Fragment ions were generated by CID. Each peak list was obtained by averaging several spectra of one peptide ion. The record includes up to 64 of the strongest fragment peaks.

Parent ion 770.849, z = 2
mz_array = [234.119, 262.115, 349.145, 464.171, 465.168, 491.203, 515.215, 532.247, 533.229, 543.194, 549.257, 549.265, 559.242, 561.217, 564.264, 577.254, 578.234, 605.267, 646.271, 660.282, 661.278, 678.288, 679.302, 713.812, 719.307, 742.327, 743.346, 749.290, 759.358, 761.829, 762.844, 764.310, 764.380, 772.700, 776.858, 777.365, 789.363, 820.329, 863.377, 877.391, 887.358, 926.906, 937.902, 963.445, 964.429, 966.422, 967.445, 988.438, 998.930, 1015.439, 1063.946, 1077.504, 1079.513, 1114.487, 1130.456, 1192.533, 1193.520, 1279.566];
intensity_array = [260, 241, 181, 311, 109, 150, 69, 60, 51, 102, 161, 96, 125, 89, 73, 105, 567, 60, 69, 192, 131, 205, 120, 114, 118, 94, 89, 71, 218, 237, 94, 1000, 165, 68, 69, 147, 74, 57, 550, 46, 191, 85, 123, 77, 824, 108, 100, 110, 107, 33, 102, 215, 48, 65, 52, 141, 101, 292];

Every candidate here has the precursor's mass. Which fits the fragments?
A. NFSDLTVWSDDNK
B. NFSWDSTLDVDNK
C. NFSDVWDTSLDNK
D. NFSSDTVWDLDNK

Option A: NFSDLTVWSDDNK. How many b and y ions does each candidate match? 15 for A, 5 for B, 7 for C and 5 for D.

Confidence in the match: confident, 99%
Peak annotations:
- 764.310: y6
- 964.429: y8
- 578.234: y5
- 863.377: y7
- 464.171: b4
- 1279.566: y11
- 234.119: a2
- 262.115: b2
- 761.829: prec-H2O++
- 759.358: b7-H2O
- 1077.504: y9
- 660.282: b6-H2O
- 349.145: b3
- 549.257: a5
- 491.203: y4
- 777.365: b7
- 1192.533: y10
- 661.278: b6-NH3
- 559.242: b5-H2O
- 713.812: y12++
- 465.168: b4 M+1
- 577.254: b5
- 1193.520: y10 M+1
- 963.445: b8